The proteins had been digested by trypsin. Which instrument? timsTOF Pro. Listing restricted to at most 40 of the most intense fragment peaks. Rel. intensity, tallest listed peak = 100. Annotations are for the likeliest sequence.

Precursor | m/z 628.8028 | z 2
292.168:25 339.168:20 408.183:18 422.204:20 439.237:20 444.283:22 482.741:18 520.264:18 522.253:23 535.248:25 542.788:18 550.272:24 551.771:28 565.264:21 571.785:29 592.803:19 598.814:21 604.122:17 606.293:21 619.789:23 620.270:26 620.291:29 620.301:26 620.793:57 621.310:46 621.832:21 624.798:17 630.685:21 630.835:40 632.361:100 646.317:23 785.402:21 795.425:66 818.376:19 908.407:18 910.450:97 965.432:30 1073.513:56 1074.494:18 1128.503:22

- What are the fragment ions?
  292.17 b2, 422.20 b3-NH3, 439.24 b3, 535.25 y5, 619.79 parent-H2O^2, 620.29 parent-NH3^2, 818.38 y8, 908.41 b8, 965.43 y9, 1128.50 y10

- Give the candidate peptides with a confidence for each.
  KYFGPEGEMAK
ID confidence: 0.99

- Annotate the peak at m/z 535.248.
  m/z: 535.248 | Ion: y5 | Description: the last 5 residues (GEMAK), charge 1+

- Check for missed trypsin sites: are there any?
  Yes, 1: after K1.

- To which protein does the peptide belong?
  OmpH family outer membrane protein (FSA04_16415, A0A5C6K9Y9), residues 102 to 112; it is shared, with other genes numbering 2.

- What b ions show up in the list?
  b2, b3 and b8.